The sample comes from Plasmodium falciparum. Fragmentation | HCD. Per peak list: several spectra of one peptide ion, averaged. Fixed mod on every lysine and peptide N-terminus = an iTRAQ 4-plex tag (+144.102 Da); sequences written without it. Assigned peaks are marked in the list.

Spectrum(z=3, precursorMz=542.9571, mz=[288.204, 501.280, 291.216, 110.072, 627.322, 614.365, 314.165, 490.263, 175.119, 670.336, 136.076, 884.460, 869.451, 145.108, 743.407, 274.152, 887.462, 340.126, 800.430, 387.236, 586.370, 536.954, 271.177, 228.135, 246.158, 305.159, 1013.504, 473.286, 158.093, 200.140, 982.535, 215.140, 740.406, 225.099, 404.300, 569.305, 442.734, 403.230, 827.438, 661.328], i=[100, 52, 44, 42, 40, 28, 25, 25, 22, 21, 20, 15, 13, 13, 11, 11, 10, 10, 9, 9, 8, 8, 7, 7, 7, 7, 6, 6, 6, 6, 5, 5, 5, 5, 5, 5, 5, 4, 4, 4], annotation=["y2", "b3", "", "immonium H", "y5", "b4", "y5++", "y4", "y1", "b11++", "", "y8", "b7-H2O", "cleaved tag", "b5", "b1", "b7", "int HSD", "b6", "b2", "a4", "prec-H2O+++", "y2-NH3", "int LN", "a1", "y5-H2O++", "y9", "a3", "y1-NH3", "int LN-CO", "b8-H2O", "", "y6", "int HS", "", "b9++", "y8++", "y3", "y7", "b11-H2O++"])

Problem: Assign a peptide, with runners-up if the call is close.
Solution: ELNIEGSIHSDLR, probability 99%

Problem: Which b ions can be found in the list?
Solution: b1, b2, b3, b4, b5, b6, b7, b9 and b11.

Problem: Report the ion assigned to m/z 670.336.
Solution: The peak at m/z 670.336 comes from b11++, that is, the first 11 residues (ELNIEGSIHSD), charge 2+.

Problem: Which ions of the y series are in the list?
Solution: y1, y2, y3, y4, y5, y6, y7, y8 and y9.